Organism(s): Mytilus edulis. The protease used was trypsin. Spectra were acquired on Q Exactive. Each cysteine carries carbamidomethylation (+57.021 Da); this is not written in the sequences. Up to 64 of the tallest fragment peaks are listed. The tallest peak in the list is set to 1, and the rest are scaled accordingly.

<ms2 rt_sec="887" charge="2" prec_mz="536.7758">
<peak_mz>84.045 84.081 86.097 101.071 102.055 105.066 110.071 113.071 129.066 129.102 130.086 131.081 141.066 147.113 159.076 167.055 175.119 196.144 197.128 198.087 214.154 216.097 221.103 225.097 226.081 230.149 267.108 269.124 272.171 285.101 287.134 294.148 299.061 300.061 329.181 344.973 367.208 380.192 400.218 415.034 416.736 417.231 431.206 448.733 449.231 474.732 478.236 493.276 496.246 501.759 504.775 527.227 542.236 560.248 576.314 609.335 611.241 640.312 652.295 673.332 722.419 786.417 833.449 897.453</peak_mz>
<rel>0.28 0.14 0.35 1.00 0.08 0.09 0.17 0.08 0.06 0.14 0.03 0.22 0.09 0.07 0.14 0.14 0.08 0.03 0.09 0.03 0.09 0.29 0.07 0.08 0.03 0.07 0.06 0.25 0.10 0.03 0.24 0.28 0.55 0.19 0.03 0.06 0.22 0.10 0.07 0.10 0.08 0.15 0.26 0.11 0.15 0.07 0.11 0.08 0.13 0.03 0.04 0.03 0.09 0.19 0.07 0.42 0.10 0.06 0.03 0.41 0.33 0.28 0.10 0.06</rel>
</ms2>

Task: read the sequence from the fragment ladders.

In neutral form, the 2+ precursor at m/z 536.7758 has a mass of 1071.537 Da.

y series from the C-terminal end, starting value H2O + H+ (19.018):
y1 147.113: +128.095 = K
y2 294.148: +147.035 = M(+15.99)
y3 431.206: +137.058 = H
y4 560.248: +129.042 = E
y5 673.332: +113.084 = L/I
y6 786.417: +113.085 = L/I
From the final y ion to the whole peptide (MH+): 286.13 = residues left unassigned

b-ion series, N-terminus onward, starting at 1.007 (a proton):
b2 159.076: +158.069 = a gap that could be A + S, or G + T
b3 287.134: +128.058 = Q
b4 400.218: +113.084 = L/I

From these steps alone: [gap 158.069]QLLEHM[Oxidation]K. Leu and Ile weigh the same, so both are written L.

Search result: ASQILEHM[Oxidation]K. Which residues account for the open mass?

Gap 158.069 -> AS (158.069)
Its calculated mass is 1071.538 Da, and the precursor gives 1071.537.

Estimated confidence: 99%
Peak identities: 84.05 [immonium E-H2O], 84.08 [immonium K-NH3], 86.10 [immonium L/I], 101.07 [immonium Q], 102.06 [immonium E], 110.07 [immonium H], 129.10 [y1-H2O], 130.09 [y1-NH3], 131.08 [a2], 141.07 [b2-H2O], 147.11 [y1], 159.08 [b2], 230.15 [y2-CH4SO], 269.12 [b3-H2O], 287.13 [b3], 294.15 [y2], 329.18 [SQI internal], 367.21 [y3-CH4SO], 380.19 [LEH internal], 400.22 [b4], 431.21 [y3], 448.73 [y7-H2O++], 449.23 [y7-NH3++], 493.28 [ILEH internal], 504.78 [precursor-CH4SO++], 527.23 [LEHM[Oxidation] internal], 542.24 [y4-H2O], 560.25 [y4], 609.34 [y5-CH4SO], 673.33 [y5], 722.42 [y6-CH4SO], 786.42 [y6], 897.45 [y7-NH3]